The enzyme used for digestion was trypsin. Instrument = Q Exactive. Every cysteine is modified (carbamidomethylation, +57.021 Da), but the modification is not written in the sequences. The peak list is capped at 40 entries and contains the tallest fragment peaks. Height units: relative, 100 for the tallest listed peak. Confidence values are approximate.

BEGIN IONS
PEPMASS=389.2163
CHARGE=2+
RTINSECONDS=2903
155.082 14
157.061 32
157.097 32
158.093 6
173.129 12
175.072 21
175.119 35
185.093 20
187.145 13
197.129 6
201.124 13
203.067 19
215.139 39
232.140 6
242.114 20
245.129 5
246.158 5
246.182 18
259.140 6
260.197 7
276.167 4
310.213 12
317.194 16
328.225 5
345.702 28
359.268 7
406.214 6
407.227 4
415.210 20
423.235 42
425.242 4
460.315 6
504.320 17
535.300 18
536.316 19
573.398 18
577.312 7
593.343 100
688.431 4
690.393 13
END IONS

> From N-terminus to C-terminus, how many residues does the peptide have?
Peptide length = 7 residues.

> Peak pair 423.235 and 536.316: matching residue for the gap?
The spacing comes out at 113.081. That corresponds to leucine or isoleucine (L/I), residue mass 113.084.

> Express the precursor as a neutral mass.
With 1.00728 as the proton mass, (m/z − 1.00728) × 2 = 776.418 Da.

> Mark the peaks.
155.082 = int. PG, 157.097 = a2, 158.093 = y1-NH3, 175.119 = y1, 185.093 = b2, 242.114 = b3, 259.140 = y2-NH3, 276.167 = y2, 345.702 = y6++, 406.214 = y3-NH3, 423.235 = y3, 536.316 = y4, 593.343 = y5, 690.393 = y6

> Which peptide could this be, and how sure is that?
SPGIFTR
Assignment confidence: 99%

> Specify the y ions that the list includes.
y1, y2, y3, y4, y5 and y6.

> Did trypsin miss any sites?
Missed sites: 0.